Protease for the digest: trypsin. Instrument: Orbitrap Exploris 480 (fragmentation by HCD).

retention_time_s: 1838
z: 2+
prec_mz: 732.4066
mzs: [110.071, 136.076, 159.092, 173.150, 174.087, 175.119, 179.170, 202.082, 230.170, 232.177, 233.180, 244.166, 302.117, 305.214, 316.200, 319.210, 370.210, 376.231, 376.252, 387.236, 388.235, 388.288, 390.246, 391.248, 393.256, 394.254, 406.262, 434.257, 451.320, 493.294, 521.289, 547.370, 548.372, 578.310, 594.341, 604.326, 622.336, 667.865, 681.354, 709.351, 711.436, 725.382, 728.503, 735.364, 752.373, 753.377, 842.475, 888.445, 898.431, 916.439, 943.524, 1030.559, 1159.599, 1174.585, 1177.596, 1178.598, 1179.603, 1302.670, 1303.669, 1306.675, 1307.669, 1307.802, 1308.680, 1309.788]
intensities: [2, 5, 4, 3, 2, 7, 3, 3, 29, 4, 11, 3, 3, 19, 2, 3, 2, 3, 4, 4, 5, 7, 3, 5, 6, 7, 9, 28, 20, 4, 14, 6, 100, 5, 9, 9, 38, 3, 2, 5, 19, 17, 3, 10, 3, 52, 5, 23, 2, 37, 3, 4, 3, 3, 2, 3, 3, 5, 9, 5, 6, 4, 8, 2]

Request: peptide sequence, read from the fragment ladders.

The precursor's neutral mass is 1462.799 Da, given m/z 732.4066 and charge 2+.

Stepping through the y ions from the C-terminus, beginning from water plus a proton (19.018):
y1 451.320: +432.302 = K(+304.21)
y2 548.372: +97.052 = P
y3 711.436: +163.064 = Y
y4 842.475: +131.039 = M
y5 943.524: +101.049 = T
y6 1030.559: +87.035 = S
From the last y ion to the whole peptide (MH+): 433.25 = E with the terminal +304.21

b ladder (N-terminus first), start = proton (1.007):
b1 434.257: +433.250 = E with the terminal +304.21
b2 521.289: +87.032 = S
b3 622.336: +101.047 = T
b4 753.377: +131.041 = M
b5 916.439: +163.062 = Y
From the end of the b ladder to the whole peptide (MH+, less water): 529.36 = tentatively K(+304.21) + P, order unknown

Peptide: [TMTpro]-ESTMYPK[TMTpro] | calculated mass: 1462.799 Da.

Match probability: 99%
Interpreted peaks:
- Imm-Y, 136.076
- cleaved tag, 305.214
- a1, 406.262
- b1, 434.257
- y1, 451.320
- a2, 493.294
- b2, 521.289
- y2, 548.372
- a3, 594.341
- b3-H2O, 604.326
- b3, 622.336
- y3, 711.436
- a4, 725.382
- b4-H2O, 735.364
- b4, 753.377
- y4, 842.475
- a5, 888.445
- b5-H2O, 898.431
- b5, 916.439
- y5, 943.524
- y6, 1030.559